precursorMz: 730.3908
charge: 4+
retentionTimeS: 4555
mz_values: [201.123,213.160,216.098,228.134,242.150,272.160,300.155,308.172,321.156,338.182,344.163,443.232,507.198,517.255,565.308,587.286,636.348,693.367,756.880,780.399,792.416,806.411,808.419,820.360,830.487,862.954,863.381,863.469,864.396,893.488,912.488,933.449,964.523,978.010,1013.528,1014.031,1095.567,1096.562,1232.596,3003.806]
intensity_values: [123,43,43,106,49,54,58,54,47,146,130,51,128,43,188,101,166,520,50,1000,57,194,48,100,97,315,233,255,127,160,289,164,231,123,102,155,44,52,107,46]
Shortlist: {"VPVM(ox)FSADVATGLIGHLVMAISGANLYR": "90%"}
Formula: C131H212N34O37S2
Calculated monoisotopic mass: 2917.5194 Da
Precursor error: +5.0 ppm
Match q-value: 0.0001
Source protein: Protein PmbA (Protein TldE) (pmbA, B6EM96)
Location: 241-268
Organism: Aliivibrio salmonicida
Residues whose order the peaks leave open: V1-M4, F5-H16, N25-L26, Y27-R28
Annotated peaks: internal IS at 201.123, internal LV at 213.160, internal SGA at 216.098, internal NL at 228.134, internal VAT at 272.160, internal IGH at 308.172, y2-NH3 at 321.156, y2 at 338.182, internal PVM(ox) at 344.163, b4 at 443.232, y4 at 565.308, y5 at 636.348, y6 at 693.367, y7 at 780.399, b16^2 at 806.411, b17^2 at 862.954, y8 at 893.488, b18^2 at 912.488, y9 at 964.523, b19^2 at 978.010, b20^2 at 1013.528, b20^2 isotope at 1014.031, y10 at 1095.567, y10 isotope at 1096.562

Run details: Organism(s): Aliivibrio salmonicida LFI1238. Experimental condition: strain: LFI1238; medium: minimal medium with 1% beta-chitin as sole carbon source; time: mid-exponential phase. Peptides were generated by digestion with trypsin. MS instrument: Q Exactive | fragmentation: HCD.